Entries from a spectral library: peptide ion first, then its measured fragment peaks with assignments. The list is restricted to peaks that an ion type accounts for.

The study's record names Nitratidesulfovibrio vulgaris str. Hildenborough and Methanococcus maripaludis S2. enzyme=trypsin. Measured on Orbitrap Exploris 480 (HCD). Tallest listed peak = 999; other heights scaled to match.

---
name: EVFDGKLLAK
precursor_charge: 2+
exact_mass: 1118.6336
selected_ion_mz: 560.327
mz_array: [102.055,120.081,129.103,130.087,147.113,201.124,218.151,229.119,444.320,446.271,551.321,629.438,744.465,891.535]
intensity_array: [158,548,463,136,284,999,198,271,129,426,495,398,508,899]
ion: ["a(1)","Imm-F","y(1)-H2O","y(1)-NH3","y(1)","a(2)","y(2)","b(2)","y(4)","y(8)(2+)","p-H2O(2+)","y(6)","y(7)","y(8)"]
Match probability: 99%